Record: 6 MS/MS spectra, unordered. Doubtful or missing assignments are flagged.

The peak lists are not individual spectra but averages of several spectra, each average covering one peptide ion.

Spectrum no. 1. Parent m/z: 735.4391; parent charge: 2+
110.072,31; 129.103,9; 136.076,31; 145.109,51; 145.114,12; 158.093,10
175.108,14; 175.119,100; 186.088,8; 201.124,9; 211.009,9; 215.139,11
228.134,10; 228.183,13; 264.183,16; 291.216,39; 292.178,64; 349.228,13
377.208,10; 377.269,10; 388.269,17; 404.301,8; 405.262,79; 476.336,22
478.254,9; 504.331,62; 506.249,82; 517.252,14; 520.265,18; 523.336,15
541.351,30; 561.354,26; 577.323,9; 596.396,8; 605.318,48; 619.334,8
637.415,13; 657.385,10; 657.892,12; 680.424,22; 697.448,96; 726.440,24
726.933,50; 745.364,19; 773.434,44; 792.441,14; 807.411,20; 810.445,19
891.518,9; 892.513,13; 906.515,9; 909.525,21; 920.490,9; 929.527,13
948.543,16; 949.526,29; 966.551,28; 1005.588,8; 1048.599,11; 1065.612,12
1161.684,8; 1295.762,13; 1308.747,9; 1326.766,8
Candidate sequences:
1) (+144.10)-FLVGPDGVPLRR: secure
Formula: C65[13C]3H112N19[15N]O16
Order not shown by the fragments: P5-D6, G7-V8, P9-R11
Peaks accounted for: {"intact tag": 145.11, "y1-NH3": 158.09, "y1": 175.12, "a1": 264.18, "b1": 292.18, "y6^2+": 349.23, "a2": 377.27, "b2": 405.26, "a3": 476.34, "b3": 504.33, "b4": 561.35, "y6-NH3": 680.42, "y6": 697.45, "p-H2O^2+": 726.44, "p-NH3^2+": 726.93, "b6": 773.43, "y8-H2O": 891.52, "y8": 909.53, "b8": 929.53, "y9-H2O": 948.54, "y9-NH3": 949.53, "y9": 966.55, "y10-NH3": 1048.60, "y10": 1065.61, "y11-NH3": 1161.68, "b11": 1295.76}

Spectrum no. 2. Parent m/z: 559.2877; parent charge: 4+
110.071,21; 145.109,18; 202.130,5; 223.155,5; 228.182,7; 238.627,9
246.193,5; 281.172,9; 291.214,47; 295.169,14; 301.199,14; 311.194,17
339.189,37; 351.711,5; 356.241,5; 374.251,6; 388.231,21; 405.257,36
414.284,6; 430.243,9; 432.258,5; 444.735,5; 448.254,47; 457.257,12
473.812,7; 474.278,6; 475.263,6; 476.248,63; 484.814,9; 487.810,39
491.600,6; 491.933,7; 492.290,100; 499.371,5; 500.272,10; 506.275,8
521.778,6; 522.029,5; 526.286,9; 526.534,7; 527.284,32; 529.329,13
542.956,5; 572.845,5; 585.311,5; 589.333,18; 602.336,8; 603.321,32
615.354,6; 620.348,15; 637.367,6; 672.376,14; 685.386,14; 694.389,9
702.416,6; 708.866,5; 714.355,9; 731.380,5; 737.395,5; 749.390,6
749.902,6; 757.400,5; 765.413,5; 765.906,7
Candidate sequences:
1) (+144.10)-GHHIIK(+144.10)T(+79.97)SENEQSNK(+144.10): favoured
2) (+144.10)-GHHIIK(+144.10)TS(+79.97)ENEQSNK(+144.10): outside chance
The fragments leave the site open.
Peaks accounted for (best match): {"immonium H": 110.07, "intact tag": 145.11, "b1": 202.13, "b3^2+": 238.63, "y1": 291.21, "b4^2+": 295.17, "a2": 311.19, "b2": 339.19, "b5^2+": 351.71, "y2-NH3": 388.23, "y2": 405.26, "a3": 448.25, "y3-H2O": 474.28, "y3-NH3": 475.26, "b3": 476.25, "b6^2+": 487.81, "y3": 492.29, "internal IIK(+144.10)": 499.37, "b7-H3PO4^2+": 529.33, "b8-H3PO4^2+": 572.85, "b4": 589.33, "y4-H2O": 602.34, "y4-NH3": 603.32, "y4": 620.35, "b9-H3PO4^2+": 637.37, "b10-H3PO4^2+": 694.39, "b5": 702.42, "y5-H2O": 731.38, "y5": 749.39}

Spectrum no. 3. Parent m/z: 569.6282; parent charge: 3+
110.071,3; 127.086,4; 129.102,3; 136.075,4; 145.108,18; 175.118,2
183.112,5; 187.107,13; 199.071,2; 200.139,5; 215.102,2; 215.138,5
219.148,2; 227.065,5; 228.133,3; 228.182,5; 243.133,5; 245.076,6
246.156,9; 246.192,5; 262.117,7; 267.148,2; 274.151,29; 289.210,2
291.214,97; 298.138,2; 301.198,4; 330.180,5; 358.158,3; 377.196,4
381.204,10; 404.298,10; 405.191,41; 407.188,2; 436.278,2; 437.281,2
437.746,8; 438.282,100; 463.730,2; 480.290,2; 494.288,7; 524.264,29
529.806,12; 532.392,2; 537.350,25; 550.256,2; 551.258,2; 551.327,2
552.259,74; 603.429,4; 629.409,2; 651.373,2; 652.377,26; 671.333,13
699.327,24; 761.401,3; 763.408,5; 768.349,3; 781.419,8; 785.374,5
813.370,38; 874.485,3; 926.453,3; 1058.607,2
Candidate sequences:
1) (+144.10)-EMFFNLEDVFK(+144.10): secure
Formula: C75[13C]6H119N15[15N]2O21S
Order not shown by the fragments: none
Peaks accounted for: {"intact tag": 145.11, "internal DV-CO": 187.11, "internal NL-CO": 200.14, "internal DV": 215.10, "internal LE-CO": 215.14, "internal ED-H2O": 227.07, "internal NL": 228.13, "internal LE": 243.13, "internal ED": 245.08, "a1": 246.16, "internal FN": 262.12, "b1": 274.15, "y1": 291.21, "internal LED": 358.16, "a2": 377.20, "b2": 405.19, "y2": 438.28, "a3": 524.26, "y3": 537.35, "b3": 552.26, "y4": 652.38, "a4": 671.33, "b4": 699.33, "y5-H2O": 763.41, "y5": 781.42, "a5": 785.37, "b5": 813.37, "b6": 926.45}

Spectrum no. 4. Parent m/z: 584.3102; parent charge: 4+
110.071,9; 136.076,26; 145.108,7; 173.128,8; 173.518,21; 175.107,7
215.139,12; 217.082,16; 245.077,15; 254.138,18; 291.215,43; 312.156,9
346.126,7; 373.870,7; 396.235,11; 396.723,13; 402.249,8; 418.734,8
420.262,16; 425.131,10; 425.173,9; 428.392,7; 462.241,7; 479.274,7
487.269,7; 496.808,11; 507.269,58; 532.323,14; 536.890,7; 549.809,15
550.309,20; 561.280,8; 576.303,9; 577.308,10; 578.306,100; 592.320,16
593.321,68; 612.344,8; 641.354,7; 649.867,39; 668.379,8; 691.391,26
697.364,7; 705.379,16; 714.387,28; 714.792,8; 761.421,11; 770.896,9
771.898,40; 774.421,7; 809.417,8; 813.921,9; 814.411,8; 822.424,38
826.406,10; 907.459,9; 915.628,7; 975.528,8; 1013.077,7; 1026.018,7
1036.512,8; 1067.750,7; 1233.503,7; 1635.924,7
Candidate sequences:
1) (+144.10)-AYQALTDEISK(+144.10)ENYEK(+144.10): secure
Formula: C95[13C]9H164N23[15N]3O34
Order not shown by the fragments: A1-Q3, N13-Y14
Peaks accounted for: {"immonium Y": 136.08, "intact tag": 145.11, "internal LT": 215.14, "internal TD": 217.08, "internal DE": 245.08, "y1": 291.22, "internal TDE": 346.13, "y2-H2O": 402.25, "y2": 420.26, "a3": 479.27, "b3": 507.27, "y6^2+": 549.81, "a4": 550.31, "b4-NH3": 561.28, "b4": 578.31, "y7^2+": 593.32, "y8-NH3^2+": 641.35, "y8^2+": 649.87, "b5": 691.39, "y4": 697.36, "y9-H2O^2+": 705.38, "y9^2+": 714.39, "y10^2+": 771.90, "b6-H2O": 774.42, "y11^2+": 822.42, "y5": 826.41, "b7": 907.46, "b8": 1036.51}

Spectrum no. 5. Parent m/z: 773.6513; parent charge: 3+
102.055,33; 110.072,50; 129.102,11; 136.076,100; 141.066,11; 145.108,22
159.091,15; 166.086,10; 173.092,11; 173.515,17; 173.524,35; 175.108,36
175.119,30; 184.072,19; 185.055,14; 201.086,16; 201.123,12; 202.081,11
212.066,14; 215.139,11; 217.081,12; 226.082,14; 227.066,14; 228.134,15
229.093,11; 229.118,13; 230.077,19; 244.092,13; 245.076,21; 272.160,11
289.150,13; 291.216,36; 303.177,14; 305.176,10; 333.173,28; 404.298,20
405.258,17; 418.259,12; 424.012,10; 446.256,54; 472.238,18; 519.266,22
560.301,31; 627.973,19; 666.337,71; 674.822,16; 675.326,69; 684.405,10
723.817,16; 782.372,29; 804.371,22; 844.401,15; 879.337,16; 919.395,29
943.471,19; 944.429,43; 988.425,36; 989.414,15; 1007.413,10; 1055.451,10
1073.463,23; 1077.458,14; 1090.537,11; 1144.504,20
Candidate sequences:
1) (+144.10)-GMINDEDSAAEYDFS(+79.97)FQR: secure
Formula: C93[13C]3H140N24[15N]O38PS
Order not shown by the fragments: G1-M2, S8-A9, A10-Y12, D13-F16
Peaks accounted for: {"immonium E": 102.06, "immonium Y": 136.08, "intact tag": 145.11, "internal AE-CO": 173.09, "y1": 175.12, "internal AE": 201.09, "internal ND-CO": 202.08, "internal DE-CO": 217.08, "internal DE-H2O": 227.07, "internal IN": 228.13, "internal ND": 230.08, "internal DE": 245.08, "y2": 303.18, "a2": 305.18, "b2": 333.17, "a3": 418.26, "b3": 446.26, "y4-H3PO4": 519.27, "b4": 560.30, "y5-H3PO4": 666.34, "b5": 675.33, "b6": 804.37, "y6": 879.34, "b7": 919.40, "y7-H3PO4": 944.43, "b8-H2O": 988.43, "b8-NH3": 989.41, "y8-H3PO4": 1073.46, "b9": 1077.46, "y9-H3PO4": 1144.50}

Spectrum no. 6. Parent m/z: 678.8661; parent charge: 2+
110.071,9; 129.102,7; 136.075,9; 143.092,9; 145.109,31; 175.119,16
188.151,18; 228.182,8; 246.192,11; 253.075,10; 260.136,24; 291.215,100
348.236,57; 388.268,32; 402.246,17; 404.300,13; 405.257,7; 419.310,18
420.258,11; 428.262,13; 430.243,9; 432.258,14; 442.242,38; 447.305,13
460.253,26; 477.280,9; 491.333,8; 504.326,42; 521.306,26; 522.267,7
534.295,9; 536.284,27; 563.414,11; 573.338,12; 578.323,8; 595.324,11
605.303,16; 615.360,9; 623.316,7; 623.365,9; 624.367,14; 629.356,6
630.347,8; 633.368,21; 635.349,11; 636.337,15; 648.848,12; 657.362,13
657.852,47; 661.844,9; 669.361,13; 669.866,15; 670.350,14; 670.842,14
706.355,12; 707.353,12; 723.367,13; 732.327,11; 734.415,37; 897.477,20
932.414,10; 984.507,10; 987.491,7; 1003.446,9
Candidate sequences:
1) (+144.10)-DLSYTEGVGK(+144.10): secure
Formula: C54[13C]6H97N13[15N]2O20
Order not shown by the fragments: none
Peaks accounted for: {"immonium Y": 136.08, "intact tag": 145.11, "b1": 260.14, "y1": 291.22, "y2": 348.24, "a3": 432.26, "b3-H2O": 442.24, "y3": 447.31, "b3": 460.25, "y4": 504.33, "a4": 595.32, "b4-H2O": 605.30, "y5-H2O": 615.36, "b4": 623.32, "y5": 633.37, "p-H2O^2+": 669.87, "p-NH3^2+": 670.35, "p-NH3^2+ 13C": 670.84, "b5-H2O": 706.36, "y6": 734.42, "y7": 897.48, "y8": 984.51}

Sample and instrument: In terms of species, the sample is from Plasmodium falciparum. Fragment ions were generated by HCD.